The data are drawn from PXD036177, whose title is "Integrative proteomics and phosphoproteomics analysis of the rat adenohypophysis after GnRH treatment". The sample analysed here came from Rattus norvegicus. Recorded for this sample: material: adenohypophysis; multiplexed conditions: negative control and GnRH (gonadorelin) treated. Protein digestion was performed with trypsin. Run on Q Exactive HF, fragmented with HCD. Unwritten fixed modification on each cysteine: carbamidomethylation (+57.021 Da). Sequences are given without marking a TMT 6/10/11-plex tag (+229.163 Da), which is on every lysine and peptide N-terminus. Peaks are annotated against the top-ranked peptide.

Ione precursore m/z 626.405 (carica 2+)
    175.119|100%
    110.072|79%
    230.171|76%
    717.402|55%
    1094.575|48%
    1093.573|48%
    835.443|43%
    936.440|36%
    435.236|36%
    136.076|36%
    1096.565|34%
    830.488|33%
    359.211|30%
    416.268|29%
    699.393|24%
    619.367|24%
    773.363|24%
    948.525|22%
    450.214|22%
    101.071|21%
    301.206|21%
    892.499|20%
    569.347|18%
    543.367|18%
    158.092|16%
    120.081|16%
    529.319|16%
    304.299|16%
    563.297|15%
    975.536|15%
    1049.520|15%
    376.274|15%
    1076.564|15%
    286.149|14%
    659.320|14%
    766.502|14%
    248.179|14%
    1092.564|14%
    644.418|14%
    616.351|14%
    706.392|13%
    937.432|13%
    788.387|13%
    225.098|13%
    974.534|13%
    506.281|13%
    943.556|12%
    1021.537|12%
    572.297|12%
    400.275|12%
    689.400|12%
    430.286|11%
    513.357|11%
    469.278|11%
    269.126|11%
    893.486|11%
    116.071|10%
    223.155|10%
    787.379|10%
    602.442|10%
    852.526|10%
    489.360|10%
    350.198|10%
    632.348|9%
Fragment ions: {"175.12": "y1 +R", "852.53": "y8", "301.21": "b1 +A", "400.28": "b2 +V", "513.36": "b3 +L", "766.50": "b6 +GPV", "158.09": "y1-NH3", "469.28": "y4-NH3", "230.17": "cleaved tag"}
Peptide call: AVLGPVPLTR (confidence 90%)
PTMs: only the fixed ones | Formula: C55[13C]4H103N14[15N]O14 | Calculated mass: 1250.7913 Da | Cleavages seen: 5 of 9 | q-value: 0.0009 | Residues the ladder does not order: G4-V6, P7-T9
Probable co-eluting peptide: GELSTLLYNSHPYR (3+), giving y3 435.24, b3 529.32, y4 572.30, b4 616.35, y5 659.32, b5 717.40, y6 773.36, y8 1049.52